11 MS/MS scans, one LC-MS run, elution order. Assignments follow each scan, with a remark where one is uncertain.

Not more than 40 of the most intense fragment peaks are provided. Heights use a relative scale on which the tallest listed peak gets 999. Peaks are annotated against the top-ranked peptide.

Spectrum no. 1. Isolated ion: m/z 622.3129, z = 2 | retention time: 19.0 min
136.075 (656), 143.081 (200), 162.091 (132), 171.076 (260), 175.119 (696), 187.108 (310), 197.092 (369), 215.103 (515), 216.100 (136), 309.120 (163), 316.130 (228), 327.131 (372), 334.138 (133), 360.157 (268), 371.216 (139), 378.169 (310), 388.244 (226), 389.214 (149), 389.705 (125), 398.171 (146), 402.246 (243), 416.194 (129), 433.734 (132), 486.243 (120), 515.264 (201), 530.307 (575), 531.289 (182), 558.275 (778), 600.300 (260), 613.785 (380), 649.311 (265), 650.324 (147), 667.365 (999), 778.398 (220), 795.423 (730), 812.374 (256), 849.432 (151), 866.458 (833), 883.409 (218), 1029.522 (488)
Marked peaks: 175.119 y1 +R, 402.246 y3 +QV, 530.307 y4 +Q, 667.365 y5 +H, 795.423 y6 +Q, 866.458 y7 +A, 433.734 y7²⁺, 1029.522 y8 +Y, 515.264 y8²⁺, 215.103 b2 +[Delta:H(2)C(2)]-TS, 378.169 b3 +Y, 778.398 y6-NH3, 389.705 y6-NH3²⁺, 849.432 y7-NH3, 197.092 b2-H2O, 360.157 b3-H2O, 187.108 a2, 136.075 Imm-Y
Best match: [Delta:H(2)C(2)]-TSYAQHQQVR
How sure: probable
Mods: an acetaldehyde adduct on the N-terminus
Calculated mass: 1242.6105 Da
Error: +0.6 ppm
Explained intensity: 61%
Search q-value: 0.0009

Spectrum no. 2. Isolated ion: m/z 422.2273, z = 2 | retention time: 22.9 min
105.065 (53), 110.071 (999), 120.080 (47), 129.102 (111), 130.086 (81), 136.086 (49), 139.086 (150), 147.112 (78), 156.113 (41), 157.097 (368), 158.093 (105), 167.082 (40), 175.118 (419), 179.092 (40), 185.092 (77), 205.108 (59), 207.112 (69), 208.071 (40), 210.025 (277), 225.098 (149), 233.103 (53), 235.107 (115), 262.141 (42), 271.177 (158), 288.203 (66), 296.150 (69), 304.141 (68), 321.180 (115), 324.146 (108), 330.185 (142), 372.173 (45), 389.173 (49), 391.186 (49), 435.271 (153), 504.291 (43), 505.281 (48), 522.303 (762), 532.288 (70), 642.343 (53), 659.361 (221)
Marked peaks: 175.118 y1 +R, 288.203 y2 +L, 435.271 y3 +F, 522.303 y4 +S, 659.361 y5 +H, 330.185 y5²⁺, 185.092 b2 +[Delta:H(2)C(2)]-AS, 158.093 y1-NH3, 271.177 y2-NH3, 504.291 y4-H2O, 505.281 y4-NH3, 321.180 y5-H2O²⁺, 167.082 b2-H2O, 304.141 b3-H2O, 157.097 a2, 207.112 internal SF-CO, 225.098 internal SH, 235.107 internal SF, 110.071 Imm-H, 120.080 Imm-F
Best match: [Delta:H(2)C(2)]-ASHSFLR
How sure: probable
Mods: an acetaldehyde adduct on the N-terminus
Calculated mass: 842.4399 Da
Error: +0.2 ppm
Explained intensity: 73%
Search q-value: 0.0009
From protein: Beta-soluble NSF attachment protein (Napb, P28663)

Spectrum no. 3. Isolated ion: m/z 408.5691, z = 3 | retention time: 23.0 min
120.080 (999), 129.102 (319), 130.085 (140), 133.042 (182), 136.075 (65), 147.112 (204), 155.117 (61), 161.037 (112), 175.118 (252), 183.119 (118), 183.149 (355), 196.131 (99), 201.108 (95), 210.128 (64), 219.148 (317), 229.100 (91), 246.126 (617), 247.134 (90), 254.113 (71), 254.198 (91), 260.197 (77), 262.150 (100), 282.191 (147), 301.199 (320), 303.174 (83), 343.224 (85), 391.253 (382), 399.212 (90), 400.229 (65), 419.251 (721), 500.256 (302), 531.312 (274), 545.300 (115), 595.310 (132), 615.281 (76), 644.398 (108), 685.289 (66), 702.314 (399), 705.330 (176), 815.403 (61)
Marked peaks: 147.112 y1 +K, 260.197 y2 +I, 595.310 y5 +STM[Oxidation], 282.191 b2 +[Delta:H(2)C(2)]-RV, 419.251 b3 +H, 210.128 b3²⁺, 129.102 y1-H2O, 130.085 y1-NH3, 246.126 y4-NH3²⁺, 531.312 y5-CH4SO, 644.398 y6-CH4SO, 400.229 b7-H2O²⁺, 254.198 a2, 391.253 a3
Best match: [Delta:H(2)C(2)]-RVHPISTM[Oxidation]IK
How sure: favoured

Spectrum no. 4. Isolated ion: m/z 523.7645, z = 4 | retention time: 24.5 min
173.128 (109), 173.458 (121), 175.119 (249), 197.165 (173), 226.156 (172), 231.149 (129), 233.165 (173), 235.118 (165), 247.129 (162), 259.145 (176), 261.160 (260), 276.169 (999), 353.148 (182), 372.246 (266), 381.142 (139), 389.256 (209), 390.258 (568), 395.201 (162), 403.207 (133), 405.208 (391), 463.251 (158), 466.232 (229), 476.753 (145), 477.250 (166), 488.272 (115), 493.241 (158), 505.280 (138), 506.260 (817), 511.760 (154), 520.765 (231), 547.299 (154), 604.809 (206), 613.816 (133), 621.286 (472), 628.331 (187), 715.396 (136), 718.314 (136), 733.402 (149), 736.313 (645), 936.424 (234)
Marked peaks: 175.119 y1 +R, 276.169 y2 +T, 405.208 y3 +E, 506.260 y4 +T, 621.286 y5 +D, 736.313 y6 +N[Deamidated], 936.424 y8 +SL, 259.145 y2-NH3, 718.314 y6-H2O, 381.142 b4-NH3, 493.241 b5-H2O, 476.753 b9-H2O²⁺, 477.250 b9-NH3²⁺, 520.765 b10-NH3²⁺, 613.816 b12-NH3²⁺, 226.156 internal PK, 235.118 internal PH, 547.299 internal PKPHS
Best match: QDGPLPKPHSVSLN[Deamidated]DTETR
How sure: probable
Mods: deamidation on N14
Elemental formula: C88H142N26O33
Calculated mass: 2091.0233 Da
Error: +2.7 ppm
Explained intensity: 58%
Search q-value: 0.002
From protein: Vesicle-associated membrane protein-associated protein A (Vapa, Q9WV55)

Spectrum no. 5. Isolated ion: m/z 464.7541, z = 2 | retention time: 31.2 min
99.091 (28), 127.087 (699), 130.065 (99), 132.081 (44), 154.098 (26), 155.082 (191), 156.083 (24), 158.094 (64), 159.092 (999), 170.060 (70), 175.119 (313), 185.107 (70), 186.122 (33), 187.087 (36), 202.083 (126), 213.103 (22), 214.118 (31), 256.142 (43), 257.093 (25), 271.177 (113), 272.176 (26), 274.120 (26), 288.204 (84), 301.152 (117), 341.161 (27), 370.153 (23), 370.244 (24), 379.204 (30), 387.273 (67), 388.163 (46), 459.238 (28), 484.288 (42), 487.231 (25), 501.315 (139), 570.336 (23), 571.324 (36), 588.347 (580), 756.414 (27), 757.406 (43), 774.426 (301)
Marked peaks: 175.119 y1 +R, 288.204 y2 +L, 387.273 y3 +V, 501.315 y4 +N, 588.347 y5 +S, 774.426 y6 +W, 155.082 b2 +[Delta:H(2)C(2)]-GA, 341.161 b3 +W, 158.094 y1-NH3, 271.177 y2-NH3, 370.244 y3-NH3, 484.288 y4-NH3, 570.336 y5-H2O, 571.324 y5-NH3, 756.414 y6-H2O, 757.406 y6-NH3, 379.204 y6-NH3²⁺, 127.087 a2, 186.122 internal NV-CO, 202.083 internal SN, 214.118 internal NV, 274.120 internal WS, 301.152 internal SNV, 370.153 internal WSN-H2O, 388.163 internal WSN, 487.231 internal WSNV, 159.092 Imm-W
Best match: [Delta:H(2)C(2)]-GAWSNVLR
How sure: probable
Mods: an acetaldehyde adduct on the N-terminus
Calculated mass: 927.4926 Da
Error: +1.1 ppm
Explained intensity: 89%
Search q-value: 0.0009

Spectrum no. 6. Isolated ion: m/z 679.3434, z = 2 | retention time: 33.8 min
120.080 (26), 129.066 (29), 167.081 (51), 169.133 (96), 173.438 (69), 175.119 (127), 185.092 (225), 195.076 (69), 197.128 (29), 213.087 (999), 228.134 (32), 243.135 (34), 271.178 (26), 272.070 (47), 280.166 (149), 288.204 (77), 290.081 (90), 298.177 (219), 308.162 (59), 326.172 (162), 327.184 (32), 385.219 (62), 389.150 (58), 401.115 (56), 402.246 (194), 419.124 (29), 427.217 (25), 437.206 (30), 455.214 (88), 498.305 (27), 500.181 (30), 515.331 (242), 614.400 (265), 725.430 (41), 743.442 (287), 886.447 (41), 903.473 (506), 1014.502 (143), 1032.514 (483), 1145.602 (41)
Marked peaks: 175.119 y1 +R, 288.204 y2 +L, 402.246 y3 +N, 515.331 y4 +I, 614.400 y5 +V, 743.442 y6 +E, 903.473 y7 +C[Carbamidomethyl], 1032.514 y8 +E, 1145.602 y9 +I, 213.087 b2 +[Delta:H(2)C(2)]-EG, 326.172 b3 +I, 455.214 b4 +E, 271.178 y2-NH3, 385.219 y3-NH3, 498.305 y4-NH3, 725.430 y6-H2O, 886.447 y7-NH3, 1014.502 y8-H2O, 195.076 b2-H2O, 308.162 b3-H2O, 437.206 b4-H2O, 185.092 a2, 298.177 a3, 427.217 a4, 228.134 internal IN, 243.135 internal IE, 272.070 internal EC[Carbamidomethyl]-H2O, 290.081 internal EC[Carbamidomethyl], 389.150 internal C[Carbamidomethyl]EV, 401.115 internal EC[Carbamidomethyl]E-H2O, 419.124 internal EC[Carbamidomethyl]E
Best match: [Delta:H(2)C(2)]-EGIEC[Carbamidomethyl]EVINLR
How sure: probable
Mods: an acetaldehyde adduct on the N-terminus and carbamidomethylation on C5
Calculated mass: 1356.6708 Da
Error: +1.1 ppm
Explained intensity: 90%
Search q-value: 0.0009
From protein: Pyruvate dehydrogenase E1 component subunit beta, mitochondrial (Pdhb, Q9D051)

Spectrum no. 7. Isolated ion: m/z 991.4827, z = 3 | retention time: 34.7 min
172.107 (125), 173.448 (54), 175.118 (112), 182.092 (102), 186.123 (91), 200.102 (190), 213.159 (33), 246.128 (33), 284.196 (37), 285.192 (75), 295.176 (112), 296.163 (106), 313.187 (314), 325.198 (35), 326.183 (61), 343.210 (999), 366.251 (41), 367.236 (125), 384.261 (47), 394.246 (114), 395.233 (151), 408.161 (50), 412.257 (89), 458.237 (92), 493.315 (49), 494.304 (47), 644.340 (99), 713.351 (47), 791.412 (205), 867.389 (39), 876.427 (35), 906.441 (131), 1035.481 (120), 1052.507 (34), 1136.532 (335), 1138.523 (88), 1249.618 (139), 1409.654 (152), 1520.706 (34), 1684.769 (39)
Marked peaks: 175.118 y1 +R, 343.210 y3 +PA, 172.107 y3²⁺, 458.237 y4 +D, 644.340 y6 +SV, 791.412 y7 +F, 906.441 y8 +D, 1035.481 y9 +E, 1136.532 y10 +T, 1249.618 y11 +I, 1409.654 y12 +C[Carbamidomethyl], 1684.769 y14 +FQ, 1138.523 y19²⁺, 200.102 b2 +QA, 313.187 b3 +L, 412.257 b4 +V, 325.198 y3-H2O, 326.183 y3-NH3, 182.092 b2-H2O, 295.176 b3-H2O, 296.163 b3-NH3, 394.246 b4-H2O, 395.233 b4-NH3, 493.315 b5-H2O, 494.304 b5-NH3, 285.192 a3, 384.261 a4, 186.123 internal GK, 213.159 internal LV, 284.196 internal ALV, 408.161 internal PYM[Oxidation]
Best match: QALVVGKPSPYM[Oxidation]FQC[Carbamidomethyl]ITEDFSVDPAR picked at isotope +1
How sure: probable
Mods: oxidation on M12 and carbamidomethylation on C15
Elemental formula: C132H203N33O41S2
Calculated mass: 2970.4256 Da
Explained intensity: 91%
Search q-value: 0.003

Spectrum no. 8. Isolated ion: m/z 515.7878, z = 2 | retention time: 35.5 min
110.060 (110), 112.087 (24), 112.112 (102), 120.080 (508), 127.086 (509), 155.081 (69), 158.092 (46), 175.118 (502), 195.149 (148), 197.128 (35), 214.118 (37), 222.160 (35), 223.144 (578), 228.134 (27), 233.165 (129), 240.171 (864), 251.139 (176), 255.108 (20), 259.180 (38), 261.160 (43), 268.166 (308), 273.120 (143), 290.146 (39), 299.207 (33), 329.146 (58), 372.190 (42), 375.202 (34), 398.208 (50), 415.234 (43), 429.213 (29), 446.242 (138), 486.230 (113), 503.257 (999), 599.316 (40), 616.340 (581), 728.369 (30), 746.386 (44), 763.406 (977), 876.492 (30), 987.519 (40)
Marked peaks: 175.118 y1 +R, 290.146 y2 +D, 503.257 y5 +GGV, 616.340 y6 +L, 763.406 y7 +F, 876.492 y8 +I, 155.081 b1 +[Delta:H(2)C(2)]-Q, 268.166 b2 +I, 415.234 b3 +F, 158.092 y1-NH3, 273.120 y2-NH3, 372.190 y3-NH3, 429.213 y4-NH3, 486.230 y5-NH3, 599.316 y6-NH3, 746.386 y7-NH3, 251.139 b2-NH3, 398.208 b3-NH3, 127.086 a1, 240.171 a2, 214.118 internal GGV, 228.134 internal LGG, 233.165 internal IF-CO, 261.160 internal IF, 329.146 internal GGVD, 375.202 internal FLGG, 112.087 Imm-R-NH3, 120.080 Imm-F
Best match: [Delta:H(2)C(2)]-QIFLGGVDR
How sure: probable
Mods: an acetaldehyde adduct on the N-terminus
Calculated mass: 1029.5607 Da
Error: +0.3 ppm
Explained intensity: 83%
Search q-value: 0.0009
From protein: ADP/ATP translocase 1 (Slc25a4, P48962)

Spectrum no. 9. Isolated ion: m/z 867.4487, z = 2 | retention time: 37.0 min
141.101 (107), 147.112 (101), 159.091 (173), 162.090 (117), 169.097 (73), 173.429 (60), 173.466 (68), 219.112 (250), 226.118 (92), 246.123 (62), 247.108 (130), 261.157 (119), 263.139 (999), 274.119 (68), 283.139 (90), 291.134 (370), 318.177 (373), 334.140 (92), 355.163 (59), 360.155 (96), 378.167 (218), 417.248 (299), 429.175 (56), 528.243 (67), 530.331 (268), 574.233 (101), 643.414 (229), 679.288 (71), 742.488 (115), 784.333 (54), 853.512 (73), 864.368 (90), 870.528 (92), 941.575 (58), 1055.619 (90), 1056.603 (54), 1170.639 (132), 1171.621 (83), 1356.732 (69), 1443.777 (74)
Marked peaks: 147.112 y1 +K, 261.157 y2 +N, 318.177 y3 +G, 417.248 y4 +V, 530.331 y5 +L, 643.414 y6 +L, 742.488 y7 +V, 870.528 y8 +Q, 941.575 y9 +A, 1055.619 y10 +N, 1170.639 y11 +D, 1356.732 y12 +W, 1443.777 y13 +S, 291.134 b2 +[Delta:H(2)C(2)]-TY, 378.167 b3 +S, 864.368 b7, 853.512 y8-NH3, 360.155 b3-H2O, 263.139 a2, 246.123 internal SW-CO, 274.119 internal SW, 429.175 internal DNAQ, 159.091 Imm-W
Best match: [Delta:H(2)C(2)]-TYSWDNAQVLLVGNK
How sure: favoured
Competing matches: [Delta:H(2)C(2)]-TYSWDNAQVILVGNK [outside chance]
The I/L forms fit the peaks equally well.

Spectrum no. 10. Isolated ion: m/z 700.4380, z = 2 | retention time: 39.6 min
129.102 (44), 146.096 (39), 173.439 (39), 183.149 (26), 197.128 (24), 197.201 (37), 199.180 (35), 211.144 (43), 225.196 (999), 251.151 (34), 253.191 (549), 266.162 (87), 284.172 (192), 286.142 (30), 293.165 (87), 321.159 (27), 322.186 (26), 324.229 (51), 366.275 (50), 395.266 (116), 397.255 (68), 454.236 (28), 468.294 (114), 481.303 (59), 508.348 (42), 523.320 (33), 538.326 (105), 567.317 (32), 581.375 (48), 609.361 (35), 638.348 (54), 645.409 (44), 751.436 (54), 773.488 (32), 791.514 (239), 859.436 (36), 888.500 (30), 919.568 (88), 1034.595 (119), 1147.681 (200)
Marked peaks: 284.172 y2 +HK, 397.255 y3 +I, 468.294 y4 +A, 581.375 y5 +I, 791.514 y7 +PL, 919.568 y9 +GA, 1034.595 y10 +D, 1147.681 y11 +L, 253.191 b2 +[Delta:H(2)C(2)]-LL, 366.275 b3 +L, 481.303 b4 +D, 538.326 b5 +G, 609.361 b6 +A, 129.102 y1-H2O, 266.162 y2-H2O, 225.196 a2, 183.149 internal PL-CO, 211.144 internal PL, 251.151 internal IH, 286.142 internal LDG, 322.186 internal AIH, 324.229 internal PLI, 395.266 internal APLI, 508.348 internal PLIAI, 645.409 internal PLIAIH
Best match: [Delta:H(2)C(2)]-LLLDGAPLIAIHK
How sure: probable
Mods: an acetaldehyde adduct on the N-terminus
Calculated mass: 1398.8599 Da
Error: +1.1 ppm
Explained intensity: 85%
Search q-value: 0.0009
From protein: Haloacid dehalogenase-like hydrolase domain-containing protein 2 (Hdhd2, Q3UGR5)

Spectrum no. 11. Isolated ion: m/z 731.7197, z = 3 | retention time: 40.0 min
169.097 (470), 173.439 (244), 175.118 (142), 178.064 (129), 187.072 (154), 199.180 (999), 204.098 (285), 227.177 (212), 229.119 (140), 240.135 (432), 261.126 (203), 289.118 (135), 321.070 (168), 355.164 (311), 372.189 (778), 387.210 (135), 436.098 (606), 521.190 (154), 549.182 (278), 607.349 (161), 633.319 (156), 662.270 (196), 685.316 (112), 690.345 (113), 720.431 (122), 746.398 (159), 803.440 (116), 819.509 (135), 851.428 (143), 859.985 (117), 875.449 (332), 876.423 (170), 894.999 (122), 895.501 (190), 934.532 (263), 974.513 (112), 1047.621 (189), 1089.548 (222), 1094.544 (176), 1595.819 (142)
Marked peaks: 204.098 y2 +AN, 372.189 y4 +PA, 227.177 b2 +LI, 387.210 b3 +C[Carbamidomethyl], 662.270 b5 +C[Carbamidomethyl]D, 1595.819 b13, 187.072 y2-NH3, 355.164 y4-NH3, 199.180 a2, 240.135 internal PAA, 436.098 internal C[Carbamidomethyl]C[Carbamidomethyl]D, 549.182 internal IC[Carbamidomethyl]C[Carbamidomethyl]D
Best match: LIC[Carbamidomethyl]C[Carbamidomethyl]DILDVLDKHLIPAAN
How sure: probable
Mods: carbamidomethylation on C3 and carbamidomethylation on C4
Elemental formula: C96H161N25O29S2
Calculated mass: 2192.1333 Da
Error: +1.8 ppm
Explained intensity: 48%
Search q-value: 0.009
From protein: 14-3-3 protein epsilon (Ywhae, P62259)

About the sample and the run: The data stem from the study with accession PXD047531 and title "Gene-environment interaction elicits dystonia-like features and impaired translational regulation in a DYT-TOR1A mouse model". The sample was obtained from Mus musculus. The study tests whether a peripheral nerve crush injury triggers dystonia-like movement in mice carrying the DYT-TOR1A knock-in mutation, compared with wild-type mice. Cortex, striatum and cerebellum from injured and naive animals were profiled by proteomics as part of a multi-omic analysis. Sample details: material: cerebral cortex; treatment: naive (no nerve injury); fraction: 5. Digested with trypsin. Acquired on Orbitrap Fusion with HCD.